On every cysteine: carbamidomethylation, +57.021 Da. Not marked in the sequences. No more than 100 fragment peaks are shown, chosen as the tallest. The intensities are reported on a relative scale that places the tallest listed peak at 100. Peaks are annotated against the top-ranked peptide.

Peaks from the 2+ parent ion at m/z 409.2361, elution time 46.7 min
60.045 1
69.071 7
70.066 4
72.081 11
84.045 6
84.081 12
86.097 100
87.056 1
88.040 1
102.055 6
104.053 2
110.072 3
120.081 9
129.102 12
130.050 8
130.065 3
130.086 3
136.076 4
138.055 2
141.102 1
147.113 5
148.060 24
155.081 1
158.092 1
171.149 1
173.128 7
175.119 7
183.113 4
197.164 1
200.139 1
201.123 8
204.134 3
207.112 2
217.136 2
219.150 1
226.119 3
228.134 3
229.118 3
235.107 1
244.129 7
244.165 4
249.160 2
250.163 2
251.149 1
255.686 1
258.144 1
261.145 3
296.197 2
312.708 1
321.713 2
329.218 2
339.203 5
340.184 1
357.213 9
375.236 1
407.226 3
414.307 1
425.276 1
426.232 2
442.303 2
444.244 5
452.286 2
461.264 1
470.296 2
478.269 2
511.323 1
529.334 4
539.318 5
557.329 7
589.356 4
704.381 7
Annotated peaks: 60.045 = immonium S; 84.045 = immonium E-H2O; 84.081 = immonium K-NH3; 86.097 = immonium L/I; 88.040 = immonium D; 102.055 = immonium E; 130.050 = y1-H2O; 148.060 = y1; 201.123 = a2; 229.118 = b2; 244.129 = int. DK; 261.145 = y2; 329.218 = a3; 339.203 = b3-H2O; 340.184 = b3-NH3; 357.213 = b3; 442.303 = a4; 444.244 = int. DKIS; 452.286 = b4-H2O; 461.264 = y4; 470.296 = b4; 529.334 = a5; 539.318 = b5-H2O; 557.329 = b5; 589.356 = y5; 704.381 = y6
Top candidate: IDKISIE
Chance of being right: 99%
PTMs: none; Elemental formula: C36H64N8O13; Backbone bonds with an ion: 6 of 6; Species: Segatella baroniae

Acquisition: The sample derives from Segatella baroniae B14. Conditions of this sample: strain: B14; material: cells; medium: M2-B. The enzyme used for digestion was trypsin. The fragmentation method was HCD, and the measurements were made on Q Exactive HF.